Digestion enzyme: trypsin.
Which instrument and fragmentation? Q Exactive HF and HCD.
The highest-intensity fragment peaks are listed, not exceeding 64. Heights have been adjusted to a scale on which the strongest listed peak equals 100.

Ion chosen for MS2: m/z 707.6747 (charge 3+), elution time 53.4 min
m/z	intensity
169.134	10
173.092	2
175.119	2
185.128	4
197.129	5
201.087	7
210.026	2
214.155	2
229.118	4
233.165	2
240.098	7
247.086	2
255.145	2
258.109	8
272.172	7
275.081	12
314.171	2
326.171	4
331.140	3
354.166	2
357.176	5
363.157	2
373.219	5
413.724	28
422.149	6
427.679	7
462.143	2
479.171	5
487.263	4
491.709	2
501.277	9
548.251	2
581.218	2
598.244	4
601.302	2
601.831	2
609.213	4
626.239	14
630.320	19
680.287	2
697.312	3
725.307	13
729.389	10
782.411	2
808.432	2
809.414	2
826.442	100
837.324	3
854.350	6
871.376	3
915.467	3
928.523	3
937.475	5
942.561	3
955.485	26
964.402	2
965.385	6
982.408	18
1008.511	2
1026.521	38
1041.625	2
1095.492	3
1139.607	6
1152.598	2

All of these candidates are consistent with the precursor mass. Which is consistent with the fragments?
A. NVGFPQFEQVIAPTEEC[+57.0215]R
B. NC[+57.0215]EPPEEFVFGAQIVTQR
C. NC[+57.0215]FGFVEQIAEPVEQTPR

Answer C: NC[+57.0215]FGFVEQIAEPVEQTPR. How many b and y ions does each candidate match? 1 for A, 2 for B and 19 for C.

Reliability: very high, 99%
Ions assigned: 169.134 = PV-CO internal | 173.092 = AE-CO internal | 175.119 = y1+ | 185.128 = IA internal | 197.129 = PV internal | 201.087 = AE internal | 229.118 = VE internal | 240.098 = EQ-H2O internal | 247.086 = a2+ | 255.145 = y2-NH3+ | 258.109 = EQ internal | 272.172 = y2+ | 275.081 = b2+ | 314.171 = IAE internal | 326.171 = EPV internal | 357.176 = VEQ internal | 373.219 = y3+ | 413.724 = y7++ | 422.149 = b3+ | 462.143 = b4-NH3+ | 479.171 = b4+ | 501.277 = y4+ | 598.244 = a5+ | 609.213 = b5-NH3+ | 626.239 = b5+ | 630.320 = y5+ | 697.312 = a6+ | 725.307 = b6+ | 729.389 = y6+ | 808.432 = y7-H2O+ | 809.414 = y7-NH3+ | 826.442 = y7+ | 837.324 = b7-NH3+ | 854.350 = b7+ | 937.475 = y8-H2O+ | 955.485 = y8+ | 964.402 = b8-H2O+ | 965.385 = b8-NH3+ | 982.408 = b8+ | 1008.511 = y9-H2O+ | 1026.521 = y9+ | 1095.492 = b9+ | 1139.607 = y10+